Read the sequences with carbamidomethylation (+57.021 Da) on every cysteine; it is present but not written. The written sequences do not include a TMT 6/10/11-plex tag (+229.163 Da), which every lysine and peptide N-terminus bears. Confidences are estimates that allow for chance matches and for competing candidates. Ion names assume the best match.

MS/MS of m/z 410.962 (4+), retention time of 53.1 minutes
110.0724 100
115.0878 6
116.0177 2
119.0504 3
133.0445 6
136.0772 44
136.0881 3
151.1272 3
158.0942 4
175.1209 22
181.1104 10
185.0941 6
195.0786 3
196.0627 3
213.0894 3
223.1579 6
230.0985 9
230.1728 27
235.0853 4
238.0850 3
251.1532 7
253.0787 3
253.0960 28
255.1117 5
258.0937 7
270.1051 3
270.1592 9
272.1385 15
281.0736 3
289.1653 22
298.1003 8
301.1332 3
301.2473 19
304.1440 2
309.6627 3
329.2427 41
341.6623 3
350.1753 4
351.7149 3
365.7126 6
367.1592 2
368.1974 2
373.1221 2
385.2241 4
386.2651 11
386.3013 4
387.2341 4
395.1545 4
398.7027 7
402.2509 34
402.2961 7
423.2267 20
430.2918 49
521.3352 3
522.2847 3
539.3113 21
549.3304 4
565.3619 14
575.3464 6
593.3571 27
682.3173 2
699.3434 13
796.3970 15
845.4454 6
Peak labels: 175.1209 = y1 +R | 289.1653 = y2 +N | 402.2509 = y3 +L | 539.3113 = y4 +H | 270.1592 = y4(2+) | 699.3434 = y5 +C | 350.1753 = y5(2+) | 796.3970 = y6 +P | 398.7027 = y6(2+) | 329.2427 = b1 +V | 430.2918 = b2 +T | 593.3571 = b3 +Y | 365.7126 = b4(2+) +H | 845.4454 = b5 +D | 423.2267 = b5(2+) | 158.0942 = y1-17 | 272.1385 = y2-17 | 385.2241 = y3-17 | 522.2847 = y4-17 | 682.3173 = y5-17 | 341.6623 = y5-17(2+) | 575.3464 = b3-18 | 301.2473 = a1 | 402.2961 = a2 | 565.3619 = a3 | 185.0941 = int. DP-28 | 213.0894 = int. DP | 223.1579 = int. HL-28 | 230.0985 = int. PC-28 | 251.1532 = int. HL | 253.0960 = int. HD | 258.0937 = int. PC | 270.1051 = int. CH-28 | 298.1003 = int. CH | 301.1332 = int. YH | 373.1221 = int. DPC | 395.1545 = int. PCH | 110.0724 = immonium H | 133.0445 = immonium C(cam) | 136.0772 = immonium Y | 230.1728 = intact tag
Best hit: VTYHDPCHLNR
Probability: 0.99
Explained intensity: 88%
Protein: Glycolate oxidase iron-sulfur subunit (Dhaf_4517, B8FWM0)
Species: Desulfitobacterium hafniense
Precursor neutral mass: 1639.819 Da
Order not fixed by the main ion series: none

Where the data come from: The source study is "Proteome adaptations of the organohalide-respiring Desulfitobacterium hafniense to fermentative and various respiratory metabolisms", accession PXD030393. The sample under study is from Desulfitobacterium hafniense DCB-2. Recorded for this sample: strain: DCB-2; material: cells; extract: OFF-Gel peptide fraction; fraction: 10. Protease used: trypsin. The mass spectrometer used was Orbitrap Fusion Lumos, with HCD as the fragmentation method.